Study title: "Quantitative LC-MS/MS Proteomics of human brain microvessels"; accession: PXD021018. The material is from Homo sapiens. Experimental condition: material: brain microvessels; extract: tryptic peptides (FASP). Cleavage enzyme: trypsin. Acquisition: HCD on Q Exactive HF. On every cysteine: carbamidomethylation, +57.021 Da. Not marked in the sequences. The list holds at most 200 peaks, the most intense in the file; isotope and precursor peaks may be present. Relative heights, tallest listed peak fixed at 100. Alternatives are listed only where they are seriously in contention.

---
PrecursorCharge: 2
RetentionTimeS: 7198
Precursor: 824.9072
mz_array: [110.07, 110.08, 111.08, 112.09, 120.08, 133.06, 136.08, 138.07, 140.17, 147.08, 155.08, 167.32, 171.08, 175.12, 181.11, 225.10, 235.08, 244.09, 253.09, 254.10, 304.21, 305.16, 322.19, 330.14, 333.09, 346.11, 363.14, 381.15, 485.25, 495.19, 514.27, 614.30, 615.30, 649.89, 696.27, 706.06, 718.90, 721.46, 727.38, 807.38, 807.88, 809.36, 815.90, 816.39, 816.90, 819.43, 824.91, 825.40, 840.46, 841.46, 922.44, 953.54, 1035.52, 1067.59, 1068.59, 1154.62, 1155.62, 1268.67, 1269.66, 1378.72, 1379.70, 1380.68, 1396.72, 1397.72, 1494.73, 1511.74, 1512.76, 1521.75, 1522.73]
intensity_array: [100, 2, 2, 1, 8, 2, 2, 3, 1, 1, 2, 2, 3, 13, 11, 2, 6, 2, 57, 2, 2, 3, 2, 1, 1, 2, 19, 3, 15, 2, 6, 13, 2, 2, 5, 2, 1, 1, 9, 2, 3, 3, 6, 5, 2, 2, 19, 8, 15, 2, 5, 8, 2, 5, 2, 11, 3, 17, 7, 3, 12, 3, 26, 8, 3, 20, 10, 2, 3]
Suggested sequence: HDQNSNLLIEYFR
Probability: 99%
Calculated mass: 1647.8005 Da | Error: -0.4 ppm | Backbone bonds with an ion: 12 of 12 | Source protein: Protein-glutamine gamma-glutamyltransferase 2 (TGM2, P21980) | Protein's organism: Homo sapiens | Observed mass: 1647.800 Da | Specificity: one end was not made by the enzyme | Residues the ladder does not order: none
Peak annotations: 110.07 = H immonium, 253.09 = b2+, 1396.72 = y11+, 1511.74 = y12+, 824.91 = precursor++, 363.14 = b3-H2O+, 1268.67 = y10+, 840.46 = y6+, 485.25 = y3+, 614.30 = y4+, 175.12 = y1+, 1379.70 = y11-NH3+, 1154.62 = y9+, 1512.76 = y12+ iso1, 727.38 = y5+, 953.54 = y7+, 1397.72 = y11+ iso1, 825.40 = precursor++ iso1, 120.08 = F immonium, 1269.66 = y10+ iso1, 235.08 = b2-H2O+, 815.90 = precursor-H2O++, 816.39 = precursor-NH3++, 696.27 = b6+, 922.44 = b8+, 1067.59 = y8+, 381.15 = b3+, 1378.72 = y11-H2O+, 1494.73 = y12-NH3+, 1155.62 = y9+ iso1, 809.36 = b7+, 305.16 = y2-NH3+, 136.08 = Y immonium, 244.09 = internal DQ, 225.10 = a2+, 495.19 = b4+, 615.30 = y4+ iso1, 1068.59 = y8+ iso1, 322.19 = y2+, 1035.52 = b9+, 816.90 = precursor-NH3++ iso1, 841.46 = y6+ iso1, 254.10 = b2+ iso1, 111.08 = H immonium iso1, 112.09 = R-NH3 immonium, 330.14 = internal QNS